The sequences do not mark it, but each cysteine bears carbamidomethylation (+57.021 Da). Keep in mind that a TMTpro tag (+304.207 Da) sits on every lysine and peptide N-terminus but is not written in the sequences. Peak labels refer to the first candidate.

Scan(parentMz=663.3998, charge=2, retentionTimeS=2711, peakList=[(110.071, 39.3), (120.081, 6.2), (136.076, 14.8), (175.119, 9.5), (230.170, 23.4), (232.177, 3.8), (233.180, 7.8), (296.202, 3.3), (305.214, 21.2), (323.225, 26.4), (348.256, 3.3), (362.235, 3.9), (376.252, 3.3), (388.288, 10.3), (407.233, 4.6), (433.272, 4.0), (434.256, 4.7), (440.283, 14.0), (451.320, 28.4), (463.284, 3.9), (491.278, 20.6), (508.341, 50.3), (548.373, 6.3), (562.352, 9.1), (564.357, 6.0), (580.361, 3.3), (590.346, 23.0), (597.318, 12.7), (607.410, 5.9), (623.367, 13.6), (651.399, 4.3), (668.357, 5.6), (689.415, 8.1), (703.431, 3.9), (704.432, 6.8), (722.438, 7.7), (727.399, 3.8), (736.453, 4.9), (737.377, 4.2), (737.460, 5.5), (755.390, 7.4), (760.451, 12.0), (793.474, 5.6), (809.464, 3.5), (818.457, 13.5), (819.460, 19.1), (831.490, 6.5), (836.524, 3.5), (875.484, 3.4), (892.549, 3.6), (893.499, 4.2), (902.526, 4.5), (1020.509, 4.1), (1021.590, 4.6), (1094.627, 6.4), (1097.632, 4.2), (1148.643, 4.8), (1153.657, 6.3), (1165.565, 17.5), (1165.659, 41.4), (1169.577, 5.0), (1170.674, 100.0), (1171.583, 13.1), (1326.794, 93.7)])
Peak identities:
- y2, 508.34
- y1, 451.32
- b3, 590.35
- intact tag, 305.21
- b2, 491.28
- y3, 623.37
- b5, 818.46
- a3, 562.35
- y4, 736.45
- b4, 703.43
- a2, 463.28
- b1, 362.24
- b6, 875.48
Proposed peptide: GEVLDGK
Confidence in the match: 99%
Modified residues: only the fixed ones; Theoretical neutral mass: 1324.7848 Da; Precursor error: +0.2 ppm; Matched intensity: 24%; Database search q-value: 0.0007; Residues whose order the peaks leave open: none

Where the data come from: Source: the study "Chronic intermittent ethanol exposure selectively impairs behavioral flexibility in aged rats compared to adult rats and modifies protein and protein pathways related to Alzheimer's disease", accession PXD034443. In terms of species, the sample is from Rattus norvegicus. Recorded for this sample: material: hippocampus; time: young adult (8 weeks old at start); tmt mix: ethanol gavage and water gavage rats; fraction: 21. Proteolysis: trypsin. The experiment used Q Exactive HF as its mass spectrometer.